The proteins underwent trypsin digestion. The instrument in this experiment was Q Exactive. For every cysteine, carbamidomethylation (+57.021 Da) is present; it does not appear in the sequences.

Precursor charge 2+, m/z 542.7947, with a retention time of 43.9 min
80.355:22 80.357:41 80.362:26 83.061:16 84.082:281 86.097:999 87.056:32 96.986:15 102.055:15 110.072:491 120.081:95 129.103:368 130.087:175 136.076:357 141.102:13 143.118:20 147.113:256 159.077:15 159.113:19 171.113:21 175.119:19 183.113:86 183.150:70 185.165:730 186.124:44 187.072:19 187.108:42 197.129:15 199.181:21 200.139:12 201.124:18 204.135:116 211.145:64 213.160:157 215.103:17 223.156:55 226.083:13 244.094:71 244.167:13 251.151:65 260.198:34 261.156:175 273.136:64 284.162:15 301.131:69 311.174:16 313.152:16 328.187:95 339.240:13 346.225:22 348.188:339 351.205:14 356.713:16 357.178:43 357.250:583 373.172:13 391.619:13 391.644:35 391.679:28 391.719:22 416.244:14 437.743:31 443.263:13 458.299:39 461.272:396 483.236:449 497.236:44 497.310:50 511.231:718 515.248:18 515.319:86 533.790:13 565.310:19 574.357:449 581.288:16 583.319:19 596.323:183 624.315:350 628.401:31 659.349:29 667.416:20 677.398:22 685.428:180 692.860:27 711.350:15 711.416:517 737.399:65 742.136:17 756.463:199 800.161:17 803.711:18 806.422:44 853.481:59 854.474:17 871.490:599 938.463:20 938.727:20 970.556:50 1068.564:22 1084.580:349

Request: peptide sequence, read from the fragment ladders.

The 2+ precursor at m/z 542.7947 corresponds to a neutral mass of 1083.575 Da.

Series: y; read from: C-terminus; start: water plus a proton (19.018):
y1 147.113: +128.095 = K
y2 204.135: +57.022 = G
y3 261.156: +57.021 = G
y4 348.188: +87.032 = S
y5 461.272: +113.084 = L/I
y6 574.357: +113.085 = L/I
y7 711.416: +137.059 = H
Spacing between the final y ion and MH+: 373.17 = a stretch that the mass alone does not identify

Stepping through the b ions from the N-terminus, beginning from a proton (1.007):
b? 511.231: +510.224 = a stretch that the mass alone does not identify
b? 624.315: +113.084 = L/I
b? 737.399: +113.084 = L/I

Result: (373.17 Da)HLLSGGK, incomplete where a mass is shown. L = Leu or Ile.

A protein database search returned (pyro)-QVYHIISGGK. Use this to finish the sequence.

373.17: (pyro)-QVY, 373.164 by calculation
The whole peptide comes to 1083.571 Da, against 1083.575 measured.

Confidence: 99%
What each peak is: Imm-K-NH3 = 84.082 | Imm-L/I = 86.097 | Imm-H = 110.072 | y1-H2O = 129.103 | y1-NH3 = 130.087 | Imm-Y = 136.076 | y1 = 147.113 | a2 = 183.113 | y2-H2O = 186.124 | y2-NH3 = 187.108 | int(IS) = 201.124 | y2 = 204.135 | int(HI-CO) = 223.156 | int(HI) = 251.151 | y3 = 261.156 | int(YH-CO) = 273.136 | int(YH) = 301.131 | y4 = 348.188 | y8²⁺ = 437.743 | y5-H2O = 443.263 | y5 = 461.272 | a4 = 483.236 | b4 = 511.231 | p-H2O²⁺ = 533.790 | y6 = 574.357 | a5 = 596.323 | b5 = 624.315 | y7 = 711.416 | b6 = 737.399 | b7-H2O = 806.422 | p = 1084.580
Another precursor seems to contribute: LVDAGLGTPLK (2+), giving b2 = 213.160 | y2 = 260.198 | b3 = 328.187 | y3 = 357.250 | y4 = 458.299 | y5 = 515.319 | y6 = 628.401 | y7 = 685.428 | y8 = 756.463 | y9 = 871.490 | y10 = 970.556